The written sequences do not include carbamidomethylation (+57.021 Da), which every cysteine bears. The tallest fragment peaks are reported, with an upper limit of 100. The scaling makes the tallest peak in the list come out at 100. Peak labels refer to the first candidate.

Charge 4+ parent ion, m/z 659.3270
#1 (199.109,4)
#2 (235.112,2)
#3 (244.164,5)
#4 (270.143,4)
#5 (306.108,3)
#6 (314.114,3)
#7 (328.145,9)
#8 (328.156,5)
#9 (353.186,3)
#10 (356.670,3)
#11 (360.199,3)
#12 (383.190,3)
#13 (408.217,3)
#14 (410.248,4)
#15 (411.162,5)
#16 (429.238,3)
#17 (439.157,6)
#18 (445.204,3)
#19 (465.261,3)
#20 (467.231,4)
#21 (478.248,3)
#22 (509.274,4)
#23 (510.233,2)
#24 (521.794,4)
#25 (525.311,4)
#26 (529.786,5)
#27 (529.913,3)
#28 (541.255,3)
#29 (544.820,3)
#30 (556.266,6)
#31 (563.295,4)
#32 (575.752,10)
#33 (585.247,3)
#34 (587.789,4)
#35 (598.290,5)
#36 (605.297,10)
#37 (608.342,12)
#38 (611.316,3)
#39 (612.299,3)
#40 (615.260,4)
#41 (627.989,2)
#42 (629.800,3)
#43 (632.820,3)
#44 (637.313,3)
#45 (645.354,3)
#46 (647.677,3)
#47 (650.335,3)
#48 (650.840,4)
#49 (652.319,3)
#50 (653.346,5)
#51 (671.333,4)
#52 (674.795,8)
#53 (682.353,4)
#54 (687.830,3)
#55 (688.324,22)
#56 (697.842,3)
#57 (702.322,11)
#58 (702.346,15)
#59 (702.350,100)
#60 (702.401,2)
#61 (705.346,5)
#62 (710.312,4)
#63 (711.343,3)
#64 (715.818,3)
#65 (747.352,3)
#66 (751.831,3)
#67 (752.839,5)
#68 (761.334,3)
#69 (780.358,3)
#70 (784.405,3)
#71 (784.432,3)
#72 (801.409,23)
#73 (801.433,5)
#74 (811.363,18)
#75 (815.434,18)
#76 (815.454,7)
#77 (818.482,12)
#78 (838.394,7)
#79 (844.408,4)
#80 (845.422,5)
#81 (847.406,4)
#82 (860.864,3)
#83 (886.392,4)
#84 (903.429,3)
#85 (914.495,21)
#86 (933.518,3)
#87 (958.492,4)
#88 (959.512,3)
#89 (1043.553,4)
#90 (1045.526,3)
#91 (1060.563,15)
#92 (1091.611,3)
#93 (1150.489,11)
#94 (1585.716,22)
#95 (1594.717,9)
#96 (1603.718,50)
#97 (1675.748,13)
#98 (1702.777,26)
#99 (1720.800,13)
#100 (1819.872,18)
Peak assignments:
199.109  internal PT
244.164  y2
270.143  internal PTA
408.217  y7(2+)
411.162  a4
439.157  b4
541.255  b16(3+)
575.752  b11(2+)
605.297  y5
608.342  y11(2+)
615.260  b12-18(2+)
674.795  b13(2+)
702.350  y6
710.312  b14(2+)
751.831  b15-18(2+)
811.363  b16(2+)
815.434  y7
914.495  y8
959.512  y18-17(2+)
1150.489  b11
1603.718  b16-18
1702.777  b17-18
1720.800  b17
1819.872  b18
Matches:
- DDAHGFGALEHPTATTVVLPETMPK | highly likely
Modified residues: none; Formula: C116H180N30O38S; Calculated monoisotopic mass: 2633.2796 Da; Error: -0.2 ppm; Cleavages seen: 10 of 24; Neutral mass: 2633.279 Da; Order not shown by the fragments: D1-H4, G5-H11, P12-T13, E21-M23, P24-K25

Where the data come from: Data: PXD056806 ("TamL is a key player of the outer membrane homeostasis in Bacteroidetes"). Taxon: Flavobacterium johnsoniae. Enzymatic digestion was performed using trypsin. For these measurements the instrument was timsTOF Pro.